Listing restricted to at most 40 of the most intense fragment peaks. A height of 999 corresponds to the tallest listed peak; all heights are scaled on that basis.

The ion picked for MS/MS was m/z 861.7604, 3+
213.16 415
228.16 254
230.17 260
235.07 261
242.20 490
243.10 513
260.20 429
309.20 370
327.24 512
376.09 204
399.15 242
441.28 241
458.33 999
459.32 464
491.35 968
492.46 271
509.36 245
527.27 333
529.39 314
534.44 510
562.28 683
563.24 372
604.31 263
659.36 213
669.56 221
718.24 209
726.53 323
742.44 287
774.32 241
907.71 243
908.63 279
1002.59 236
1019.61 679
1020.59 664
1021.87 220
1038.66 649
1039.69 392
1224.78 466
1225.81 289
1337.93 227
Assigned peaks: 242.20 = y2-H2O, 260.20 = y2, 441.28 = y4-NH3, 458.33 = y4, 529.39 = y5, 669.56 = b13++, 726.53 = b14++, 774.32 = b15-H2O++ or b15-NH3++, 1002.59 = y9-NH3, 1019.61 = y9, 1038.66 = b11, 1039.69 = b11 iso1, 1224.78 = b12, 1225.81 = b12 iso1, 1337.93 = b13
Possible peptides:
1) EGVSTAVSHGLWLNIPDYDAPTQL	strong, 90%
Modified residues: none
Molecular formula: C116H175N29O38
Calculated mass: 2582.2653 Da
Precursor error: -2.3 ppm
Intensity explained: 40%
Bond coverage: 8 of 23
Neutral mass: 2582.259 Da
Stretches of unproven order: E1-L11, P16-D19, P21-T22, Q23-L24

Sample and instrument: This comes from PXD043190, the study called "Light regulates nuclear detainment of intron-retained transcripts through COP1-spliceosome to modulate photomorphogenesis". The sample was prepared from Arabidopsis thaliana. The sample: genotype: DCS4 overexpression (Flag tag); treatment: immunoprecipitation bait DCS4 (Flag tag). Cleavage enzyme: trypsin. Acquisition details: instrument Orbitrap Fusion, fragmentation HCD. MS2 resolution: low (0.5 m/z tolerance).